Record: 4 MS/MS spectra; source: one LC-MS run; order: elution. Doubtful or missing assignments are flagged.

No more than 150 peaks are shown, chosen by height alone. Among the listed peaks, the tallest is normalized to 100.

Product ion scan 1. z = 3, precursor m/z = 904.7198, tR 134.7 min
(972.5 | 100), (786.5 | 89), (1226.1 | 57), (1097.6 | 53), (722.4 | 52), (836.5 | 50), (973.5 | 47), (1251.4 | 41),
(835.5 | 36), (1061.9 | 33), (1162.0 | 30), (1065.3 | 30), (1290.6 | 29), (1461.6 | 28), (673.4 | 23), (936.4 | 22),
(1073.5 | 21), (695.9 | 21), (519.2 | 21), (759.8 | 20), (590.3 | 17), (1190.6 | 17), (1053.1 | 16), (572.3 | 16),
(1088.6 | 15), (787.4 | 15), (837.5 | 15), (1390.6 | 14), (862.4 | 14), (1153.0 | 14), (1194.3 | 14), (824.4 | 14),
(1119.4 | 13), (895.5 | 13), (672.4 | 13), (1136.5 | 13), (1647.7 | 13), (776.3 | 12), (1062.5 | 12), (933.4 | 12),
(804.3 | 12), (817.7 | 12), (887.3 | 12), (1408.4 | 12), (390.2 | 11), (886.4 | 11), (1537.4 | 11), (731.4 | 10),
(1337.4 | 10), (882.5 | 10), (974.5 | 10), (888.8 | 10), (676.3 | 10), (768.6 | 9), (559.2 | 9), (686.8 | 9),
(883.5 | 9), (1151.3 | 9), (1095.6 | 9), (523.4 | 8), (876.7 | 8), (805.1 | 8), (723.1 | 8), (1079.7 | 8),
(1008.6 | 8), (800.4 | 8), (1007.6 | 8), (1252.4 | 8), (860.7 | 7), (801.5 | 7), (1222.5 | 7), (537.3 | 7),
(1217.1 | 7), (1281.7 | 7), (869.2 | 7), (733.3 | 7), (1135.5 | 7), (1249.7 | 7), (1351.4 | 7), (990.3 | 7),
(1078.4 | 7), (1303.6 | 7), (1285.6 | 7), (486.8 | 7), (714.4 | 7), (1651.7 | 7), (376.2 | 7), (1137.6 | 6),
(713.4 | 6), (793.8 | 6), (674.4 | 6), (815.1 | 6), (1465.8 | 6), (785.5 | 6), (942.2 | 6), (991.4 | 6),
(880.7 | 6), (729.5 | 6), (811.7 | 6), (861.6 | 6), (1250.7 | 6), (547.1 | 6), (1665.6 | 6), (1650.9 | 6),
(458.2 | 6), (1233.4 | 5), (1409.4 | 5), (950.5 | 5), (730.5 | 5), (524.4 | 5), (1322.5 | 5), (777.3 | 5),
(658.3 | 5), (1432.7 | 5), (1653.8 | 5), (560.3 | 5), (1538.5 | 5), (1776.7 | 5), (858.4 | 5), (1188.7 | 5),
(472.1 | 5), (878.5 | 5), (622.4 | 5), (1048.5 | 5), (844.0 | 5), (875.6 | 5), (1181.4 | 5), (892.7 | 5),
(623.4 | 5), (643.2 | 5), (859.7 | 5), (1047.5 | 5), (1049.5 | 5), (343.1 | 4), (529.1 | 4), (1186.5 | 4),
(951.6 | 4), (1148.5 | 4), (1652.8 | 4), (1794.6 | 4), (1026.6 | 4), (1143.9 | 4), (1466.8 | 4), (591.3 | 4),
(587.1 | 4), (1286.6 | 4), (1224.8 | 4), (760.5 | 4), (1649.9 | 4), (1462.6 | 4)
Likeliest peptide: (tmt)-DNLTLWTS(fo)DSAGEEC(cam)DAAEGAEN
P(correct): 70%
Alternative assignments: (tmt)-DNLTLWTSDS(fo)AGEEC(cam)DAAEGAEN (15%)
Localization is not certain.
Peak identities (first sequence): 390.2 [y4] | 519.2 [y5] | 572.3 [b3] | 590.3 [y6] | 591.3 [y6 iso1] | 643.2 [y7-H2O] | 673.4 [b4] | 674.4 [b4 iso1] | 722.4 [b11-H2O 2+] | 731.4 [b11 2+] | 759.8 [b12 2+] | 776.3 [y8] | 777.3 [y8 iso1] | 786.5 [b5] | 787.4 [b5 iso1] | 824.4 [b13 2+] | 888.8 [b14 2+] | 936.4 [y9] | 972.5 [b6] | 973.5 [b6 iso1] | 1053.1 [b17-H2O 2+] | 1061.9 [b17 2+] | 1065.3 [y10] | 1073.5 [b7] | 1088.6 [b18-H2O 2+] | 1097.6 [b18 2+] | 1153.0 [b19-H2O 2+] | 1162.0 [b19 2+] | 1188.7 [b8] | 1190.6 [b20 2+] | 1194.3 [y11] | 1226.1 [b21 2+] | 1251.4 [y12] | 1252.4 [y12 iso1] | 1290.6 [b22 2+] | 1303.6 [b9] | 1322.5 [y13] | 1390.6 [b10] | 1461.6 [b11] | 1462.6 [b11 iso1] | 1647.7 [b13]

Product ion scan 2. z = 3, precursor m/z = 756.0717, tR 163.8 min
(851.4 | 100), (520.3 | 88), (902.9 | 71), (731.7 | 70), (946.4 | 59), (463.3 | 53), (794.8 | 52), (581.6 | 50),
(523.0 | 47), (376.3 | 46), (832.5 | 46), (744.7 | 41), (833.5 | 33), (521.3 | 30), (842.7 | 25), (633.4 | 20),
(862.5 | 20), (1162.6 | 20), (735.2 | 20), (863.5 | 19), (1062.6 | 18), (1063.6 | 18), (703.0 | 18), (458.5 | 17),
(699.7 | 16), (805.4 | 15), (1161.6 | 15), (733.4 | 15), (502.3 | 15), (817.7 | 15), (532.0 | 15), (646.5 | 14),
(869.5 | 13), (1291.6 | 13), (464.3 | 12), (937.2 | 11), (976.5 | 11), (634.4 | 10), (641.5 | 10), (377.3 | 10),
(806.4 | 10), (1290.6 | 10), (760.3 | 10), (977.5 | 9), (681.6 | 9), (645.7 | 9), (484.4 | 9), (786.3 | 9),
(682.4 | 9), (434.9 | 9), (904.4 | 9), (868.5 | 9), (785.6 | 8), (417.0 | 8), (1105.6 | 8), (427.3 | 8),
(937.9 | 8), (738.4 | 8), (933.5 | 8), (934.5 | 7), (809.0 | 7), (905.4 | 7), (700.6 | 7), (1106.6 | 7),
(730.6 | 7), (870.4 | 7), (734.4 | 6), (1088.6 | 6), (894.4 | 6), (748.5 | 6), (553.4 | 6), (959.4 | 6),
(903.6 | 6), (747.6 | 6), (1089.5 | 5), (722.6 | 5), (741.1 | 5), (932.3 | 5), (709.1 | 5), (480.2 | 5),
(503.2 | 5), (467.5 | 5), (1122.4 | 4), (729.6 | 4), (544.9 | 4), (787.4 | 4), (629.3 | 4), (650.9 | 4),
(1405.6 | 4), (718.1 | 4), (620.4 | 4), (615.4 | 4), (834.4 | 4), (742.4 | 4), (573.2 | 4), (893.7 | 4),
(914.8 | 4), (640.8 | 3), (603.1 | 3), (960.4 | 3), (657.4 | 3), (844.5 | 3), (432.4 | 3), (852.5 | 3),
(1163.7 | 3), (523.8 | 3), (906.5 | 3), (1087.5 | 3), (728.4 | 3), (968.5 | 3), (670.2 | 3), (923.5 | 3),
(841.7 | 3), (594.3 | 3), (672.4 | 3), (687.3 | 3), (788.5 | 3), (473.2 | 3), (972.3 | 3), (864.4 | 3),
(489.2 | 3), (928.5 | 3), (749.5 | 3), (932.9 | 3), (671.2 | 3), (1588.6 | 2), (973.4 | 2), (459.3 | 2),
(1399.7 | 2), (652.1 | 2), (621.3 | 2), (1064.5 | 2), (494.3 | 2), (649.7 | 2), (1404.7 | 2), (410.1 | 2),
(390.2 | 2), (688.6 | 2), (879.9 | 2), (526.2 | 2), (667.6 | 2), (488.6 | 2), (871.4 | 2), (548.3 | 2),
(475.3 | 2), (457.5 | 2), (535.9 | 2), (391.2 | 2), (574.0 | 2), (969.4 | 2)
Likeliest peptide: (tmt)-GADFLVTEVENGGS(fo)LGSK(tmt)
P(correct): 90%
Alternative assignments: none found
Chemical formula: C93[13C]8H162N22[15N]2O34; Backbone bonds with an ion: 15 of 17; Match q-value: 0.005
Peak identities: 376.3 [y1] | 377.3 [y1 iso1] | 463.3 [y2] | 464.3 [y2 iso1] | 473.2 [b3] | 502.3 [y3-H2O] | 520.3 [y3] | 521.3 [y3 iso1] | 581.6 [b9 2+] | 620.4 [b4] | 633.4 [y4] | 634.4 [y4 iso1] | 645.7 [b10 2+] | 703.0 [b11 2+] | 731.7 [b12 2+] | 733.4 [b5] | 734.4 [b5 iso1] | 748.5 [y5] | 749.5 [y5 iso1] | 760.3 [b13 2+] | 805.4 [y6] | 806.4 [y6 iso1] | 817.7 [b14 2+] | 832.5 [b6] | 844.5 [y7-H2O] | 862.5 [y7] | 902.9 [b16 2+] | 933.5 [b7] | 946.4 [b17 2+] | 976.5 [y8] | 1062.6 [b8] | 1105.6 [y9] | 1106.6 [y9 iso1] | 1161.6 [b9] | 1290.6 [b10] | 1404.7 [b11]

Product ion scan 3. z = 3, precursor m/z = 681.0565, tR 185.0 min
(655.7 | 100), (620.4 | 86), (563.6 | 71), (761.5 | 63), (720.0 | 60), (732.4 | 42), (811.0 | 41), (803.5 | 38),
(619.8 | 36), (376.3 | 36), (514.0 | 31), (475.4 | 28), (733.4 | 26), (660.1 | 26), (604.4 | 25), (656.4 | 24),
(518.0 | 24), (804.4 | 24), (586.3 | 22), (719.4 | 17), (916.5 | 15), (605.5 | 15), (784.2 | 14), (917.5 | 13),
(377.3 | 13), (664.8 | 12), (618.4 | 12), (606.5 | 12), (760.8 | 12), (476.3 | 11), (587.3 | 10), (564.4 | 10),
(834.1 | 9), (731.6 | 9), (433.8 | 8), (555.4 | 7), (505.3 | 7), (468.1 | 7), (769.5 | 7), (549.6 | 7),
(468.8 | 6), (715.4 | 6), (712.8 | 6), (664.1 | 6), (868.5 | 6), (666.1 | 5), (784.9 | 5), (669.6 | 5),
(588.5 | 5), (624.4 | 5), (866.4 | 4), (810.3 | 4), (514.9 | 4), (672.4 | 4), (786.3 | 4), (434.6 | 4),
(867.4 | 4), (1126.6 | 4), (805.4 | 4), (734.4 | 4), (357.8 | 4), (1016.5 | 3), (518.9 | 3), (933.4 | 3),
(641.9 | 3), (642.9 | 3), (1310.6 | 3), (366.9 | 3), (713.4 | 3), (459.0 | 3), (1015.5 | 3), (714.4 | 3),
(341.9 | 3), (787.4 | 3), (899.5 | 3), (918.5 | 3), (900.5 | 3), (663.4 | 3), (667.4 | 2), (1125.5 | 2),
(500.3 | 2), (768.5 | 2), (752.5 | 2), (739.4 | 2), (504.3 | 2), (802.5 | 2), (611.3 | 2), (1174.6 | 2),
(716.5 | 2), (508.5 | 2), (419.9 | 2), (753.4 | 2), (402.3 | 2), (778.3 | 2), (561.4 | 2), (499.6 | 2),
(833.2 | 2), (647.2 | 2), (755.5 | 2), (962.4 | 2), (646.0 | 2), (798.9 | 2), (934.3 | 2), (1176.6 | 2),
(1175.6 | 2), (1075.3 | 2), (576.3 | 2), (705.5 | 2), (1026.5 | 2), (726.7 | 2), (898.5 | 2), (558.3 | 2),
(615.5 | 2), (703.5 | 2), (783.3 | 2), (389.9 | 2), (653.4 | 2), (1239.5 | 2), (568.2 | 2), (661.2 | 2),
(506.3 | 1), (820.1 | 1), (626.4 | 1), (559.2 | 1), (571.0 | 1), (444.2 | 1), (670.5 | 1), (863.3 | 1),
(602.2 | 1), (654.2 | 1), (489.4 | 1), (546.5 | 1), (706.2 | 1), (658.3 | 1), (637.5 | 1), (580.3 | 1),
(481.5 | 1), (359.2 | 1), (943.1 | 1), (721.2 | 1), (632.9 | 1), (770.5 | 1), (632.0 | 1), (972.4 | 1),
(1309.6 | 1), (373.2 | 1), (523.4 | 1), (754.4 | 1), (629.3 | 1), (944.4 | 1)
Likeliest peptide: (tmt)-SLHDALC(cam)VLAQT(fo)VK(tmt)
P(correct): 90%
Alternative assignments: none found
Chemical formula: C84[13C]8H155N21[15N]2O26S; Backbone bonds with an ion: 8 of 13; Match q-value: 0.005
Peak identities: 376.3 [y1] | 475.4 [y2] | 476.3 [y2 iso1] | 508.5 [y7 2+] | 514.0 [b7 2+] | 563.6 [b8 2+] | 586.3 [y3-H2O] | 604.4 [y3] | 619.8 [b9 2+] | 655.7 [b10 2+] | 715.4 [y4-NH3] | 716.5 [y4-NH3 iso1] | 719.4 [b11 2+] | 732.4 [y4] | 733.4 [y4 iso1] | 784.2 [b12 2+] | 803.5 [y5] | 804.4 [y5 iso1] | 866.4 [b6] | 899.5 [y6-NH3] | 916.5 [y6] | 1015.5 [y7]

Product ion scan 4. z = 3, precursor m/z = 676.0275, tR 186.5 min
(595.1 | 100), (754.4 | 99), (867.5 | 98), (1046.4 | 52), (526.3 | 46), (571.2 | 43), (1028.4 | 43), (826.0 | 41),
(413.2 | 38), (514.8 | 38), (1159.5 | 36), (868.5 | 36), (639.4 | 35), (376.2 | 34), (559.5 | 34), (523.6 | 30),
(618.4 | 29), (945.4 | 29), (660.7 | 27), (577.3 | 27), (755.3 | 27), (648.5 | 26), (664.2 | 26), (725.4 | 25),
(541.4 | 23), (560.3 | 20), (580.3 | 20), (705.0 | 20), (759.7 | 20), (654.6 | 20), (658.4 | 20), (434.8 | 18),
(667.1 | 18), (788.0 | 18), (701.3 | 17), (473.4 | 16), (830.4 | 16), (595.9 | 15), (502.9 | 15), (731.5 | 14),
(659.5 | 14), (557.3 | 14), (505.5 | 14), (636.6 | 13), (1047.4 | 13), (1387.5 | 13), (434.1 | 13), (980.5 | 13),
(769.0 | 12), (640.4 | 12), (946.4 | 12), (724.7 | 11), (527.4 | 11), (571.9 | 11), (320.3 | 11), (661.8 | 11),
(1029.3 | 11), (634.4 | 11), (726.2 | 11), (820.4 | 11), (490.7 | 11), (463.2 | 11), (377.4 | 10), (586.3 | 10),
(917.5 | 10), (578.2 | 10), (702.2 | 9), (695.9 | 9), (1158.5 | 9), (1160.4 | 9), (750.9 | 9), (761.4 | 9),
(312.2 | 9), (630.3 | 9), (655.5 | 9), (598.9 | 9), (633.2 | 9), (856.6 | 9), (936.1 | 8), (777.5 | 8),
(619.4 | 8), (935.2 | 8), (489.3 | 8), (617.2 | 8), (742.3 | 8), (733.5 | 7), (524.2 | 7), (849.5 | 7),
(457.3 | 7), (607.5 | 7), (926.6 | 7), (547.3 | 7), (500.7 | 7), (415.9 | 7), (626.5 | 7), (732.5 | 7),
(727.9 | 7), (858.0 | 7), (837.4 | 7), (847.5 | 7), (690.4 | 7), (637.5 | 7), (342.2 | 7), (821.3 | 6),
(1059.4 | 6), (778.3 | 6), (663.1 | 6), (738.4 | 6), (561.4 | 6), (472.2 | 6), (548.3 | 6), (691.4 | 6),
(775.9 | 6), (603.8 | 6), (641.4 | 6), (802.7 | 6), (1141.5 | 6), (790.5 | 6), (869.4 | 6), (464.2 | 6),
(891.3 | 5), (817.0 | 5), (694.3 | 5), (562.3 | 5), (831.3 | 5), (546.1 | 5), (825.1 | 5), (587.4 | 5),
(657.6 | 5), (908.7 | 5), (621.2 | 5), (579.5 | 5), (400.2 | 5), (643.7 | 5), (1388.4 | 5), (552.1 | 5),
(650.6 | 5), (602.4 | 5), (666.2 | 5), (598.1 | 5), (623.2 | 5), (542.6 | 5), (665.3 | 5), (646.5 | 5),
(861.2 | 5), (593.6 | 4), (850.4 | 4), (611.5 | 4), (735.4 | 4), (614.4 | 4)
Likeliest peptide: (tmt)-GLGT(fo)DEDTIIDIITHR
P(correct): 90%
Alternative assignments: none found
Chemical formula: C84[13C]4H145N22[15N]O31; Backbone bonds with an ion: 14 of 15; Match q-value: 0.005
Peak identities: 312.2 [y2] | 320.3 [y5 2+] | 400.2 [b2] | 413.2 [y3] | 457.3 [b3] | 490.7 [y8 2+] | 514.8 [b8-H2O 2+] | 523.6 [b8 2+] | 526.3 [y4] | 527.4 [y4 iso1] | 541.4 [y9 2+] | 571.2 [b9-H2O 2+] | 580.3 [b9 2+] | 586.3 [b4] | 587.4 [b4 iso1] | 598.9 [y10 2+] | 639.4 [y5] | 640.4 [y5 iso1] | 694.3 [b11 2+] | 701.3 [b5] | 702.2 [b5 iso1] | 750.9 [b12 2+] | 754.4 [y6] | 755.3 [y6 iso1] | 830.4 [b6] | 831.3 [b6 iso1] | 858.0 [b14 2+] | 867.5 [y7] | 868.5 [y7 iso1] | 926.6 [b15 2+] | 945.4 [b7] | 946.4 [b7 iso1] | 980.5 [y8] | 1028.4 [b8-H2O] | 1029.3 [b8-H2O iso1] | 1046.4 [b8] | 1047.4 [b8 iso1] | 1141.5 [b9-H2O] | 1159.5 [b9] | 1160.4 [b9 iso1] | 1387.5 [b11] | 1388.4 [b11 iso1]

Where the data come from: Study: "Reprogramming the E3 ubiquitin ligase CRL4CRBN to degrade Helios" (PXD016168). Taxonomy: Homo sapiens. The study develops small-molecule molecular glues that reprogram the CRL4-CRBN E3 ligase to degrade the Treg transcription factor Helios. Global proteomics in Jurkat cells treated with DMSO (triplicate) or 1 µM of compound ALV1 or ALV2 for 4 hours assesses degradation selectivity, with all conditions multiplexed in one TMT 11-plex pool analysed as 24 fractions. Recorded for this sample: run type: fraction series; strain: Jurkat; material: cells; health: T-cell acute lymphoblastic leukemia cell line; time: 4 hours; tmt channels: vehicle (DMSO) x3, ALV1 1 µM, ALV2 1 µM; fraction: 4. Digest: trypsin. The instrument was Orbitrap Fusion Lumos, and the fragmentation method was CID. MS2 resolution: low (0.5 m/z tolerance).